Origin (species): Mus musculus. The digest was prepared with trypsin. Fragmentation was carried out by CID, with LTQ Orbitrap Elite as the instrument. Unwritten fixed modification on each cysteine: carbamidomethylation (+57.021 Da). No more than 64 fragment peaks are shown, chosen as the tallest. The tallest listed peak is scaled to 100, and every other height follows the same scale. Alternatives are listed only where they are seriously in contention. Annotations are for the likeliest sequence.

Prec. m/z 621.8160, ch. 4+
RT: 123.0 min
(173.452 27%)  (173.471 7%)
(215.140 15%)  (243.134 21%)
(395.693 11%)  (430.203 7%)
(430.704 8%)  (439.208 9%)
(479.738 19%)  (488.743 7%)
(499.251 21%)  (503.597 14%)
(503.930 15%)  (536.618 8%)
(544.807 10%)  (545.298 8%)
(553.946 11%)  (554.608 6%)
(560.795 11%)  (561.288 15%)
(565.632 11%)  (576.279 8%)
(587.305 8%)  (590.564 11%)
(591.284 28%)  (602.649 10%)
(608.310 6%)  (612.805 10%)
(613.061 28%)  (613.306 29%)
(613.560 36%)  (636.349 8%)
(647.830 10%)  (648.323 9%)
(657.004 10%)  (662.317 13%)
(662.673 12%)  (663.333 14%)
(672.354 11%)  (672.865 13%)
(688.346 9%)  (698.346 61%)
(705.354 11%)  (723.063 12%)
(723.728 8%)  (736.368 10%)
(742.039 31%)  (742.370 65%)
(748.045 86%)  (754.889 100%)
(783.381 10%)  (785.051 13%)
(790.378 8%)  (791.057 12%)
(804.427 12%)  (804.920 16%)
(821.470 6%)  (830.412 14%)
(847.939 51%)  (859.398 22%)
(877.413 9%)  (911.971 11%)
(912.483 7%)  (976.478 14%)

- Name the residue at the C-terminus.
  K = lysine.

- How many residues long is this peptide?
  Residue count: 20.

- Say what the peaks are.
  754.89 (y12^2), 748.05 (y18^3), 698.35 (y11^2), 847.94 (y14^2), 591.28 (y9^2), 859.40 (b7-H2O), 499.25 (b4), 243.13 (b2), 804.92 (b13-H2O^2), 215.14 (a2), 561.29 (y18^4), 503.93 (y12^3 iso1), 976.48 (b8), 503.60 (y12^3), 662.32 (b5), 791.06 (y19^3), 804.43 (y13^2), 662.67 (y16^3), 911.97 (y15^2), 705.35 (y17^3), 565.63 (y14^3), 736.37 (b18^3), 647.83 (y10^2), 877.41 (b7), 790.38 (b6), 536.62 (y13^3), 608.31 (y15^3)

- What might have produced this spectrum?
  IEQQYQSVLTLWHESHINMK
Reliability: 99%